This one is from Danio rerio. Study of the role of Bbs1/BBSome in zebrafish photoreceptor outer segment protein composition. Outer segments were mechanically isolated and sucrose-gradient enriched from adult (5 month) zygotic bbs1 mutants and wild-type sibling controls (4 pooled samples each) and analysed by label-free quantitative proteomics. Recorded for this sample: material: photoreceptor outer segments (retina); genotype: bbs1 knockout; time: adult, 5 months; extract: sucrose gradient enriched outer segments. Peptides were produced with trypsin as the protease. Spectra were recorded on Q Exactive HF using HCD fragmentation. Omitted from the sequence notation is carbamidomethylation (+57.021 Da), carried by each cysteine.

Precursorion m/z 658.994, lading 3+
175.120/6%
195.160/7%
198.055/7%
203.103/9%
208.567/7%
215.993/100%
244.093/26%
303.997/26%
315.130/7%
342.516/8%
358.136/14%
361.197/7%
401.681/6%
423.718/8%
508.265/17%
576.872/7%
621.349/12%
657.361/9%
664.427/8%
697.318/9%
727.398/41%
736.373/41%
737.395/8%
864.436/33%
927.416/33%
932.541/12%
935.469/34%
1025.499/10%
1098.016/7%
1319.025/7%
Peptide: TTTQHQTEIAQDIFWR 0.99
Mods: none
Theoretical neutral mass: 1973.9595 Da
Explained intensity: 41%
Cleavages seen: 10 of 15
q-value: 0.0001
Protein: Methionine--tRNA ligase, cytoplasmic (mars1, A0AB32TPL0)
Location: 384-399
Species: Danio rerio
Precursor neutral mass: 1973.960 Da
Stretches of unproven order: T3-Q6, T7-E8
Ion assignments: 175.120 y1 | 203.103 b2 | 315.130 int(AQD) | 361.197 y2 | 423.718 y6-H2O++ | 508.265 y3 | 621.349 y4 | 697.318 b6 | 736.373 y5 | 864.436 y6 | 927.416 b8 | 935.469 y7